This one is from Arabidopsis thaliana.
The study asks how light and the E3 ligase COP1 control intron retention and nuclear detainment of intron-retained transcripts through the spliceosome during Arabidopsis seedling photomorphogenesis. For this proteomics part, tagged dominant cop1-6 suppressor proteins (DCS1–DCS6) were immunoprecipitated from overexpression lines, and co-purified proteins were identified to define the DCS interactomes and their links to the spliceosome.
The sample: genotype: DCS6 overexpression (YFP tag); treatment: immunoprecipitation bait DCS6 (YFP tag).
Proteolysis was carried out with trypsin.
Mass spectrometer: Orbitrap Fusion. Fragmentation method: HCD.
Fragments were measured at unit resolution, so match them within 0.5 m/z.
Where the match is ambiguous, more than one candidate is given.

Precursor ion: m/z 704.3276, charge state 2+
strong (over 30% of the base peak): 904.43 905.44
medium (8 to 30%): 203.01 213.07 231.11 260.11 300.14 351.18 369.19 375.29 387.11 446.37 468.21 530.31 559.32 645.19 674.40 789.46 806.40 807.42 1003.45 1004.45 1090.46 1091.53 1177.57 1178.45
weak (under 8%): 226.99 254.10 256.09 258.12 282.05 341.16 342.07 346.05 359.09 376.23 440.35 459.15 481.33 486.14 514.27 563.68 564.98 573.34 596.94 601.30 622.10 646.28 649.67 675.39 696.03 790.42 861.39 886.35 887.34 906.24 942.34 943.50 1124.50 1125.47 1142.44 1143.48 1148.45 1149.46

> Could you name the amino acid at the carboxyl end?
Lysine, K.

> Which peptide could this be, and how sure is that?
ETSSVDDDLADLK
Confidence: high
Could also be: n/a

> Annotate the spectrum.
y8 904.43; y8 isotope 905.44; y11 1177.57; y9 1003.45; y2 260.11; y7 789.46; y10 1090.46; b2-H2O 213.07; y11 isotope 1178.45; y3 375.29; y5 559.32; a2 203.01; y4 446.37; y6 674.40; b4-H2O 387.11; b2 231.11; y10 isotope 1091.53; b3-H2O 300.14; y9 isotope 1004.45; y8-H2O 886.35; b11 1148.45; b5-H2O 486.14; y7 isotope 790.42; y6 isotope 675.39; y3 isotope 376.23; b6-H2O 601.30

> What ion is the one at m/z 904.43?
That peak, m/z 904.43, is y8: the last 8 residues (DDDLADLK), charge 1+.

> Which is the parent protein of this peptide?
Membrane-associated protein VIPP1, chloroplastic (VIPP1, O80796), residues 272 to 284 (other genes whose proteins hold it: 4).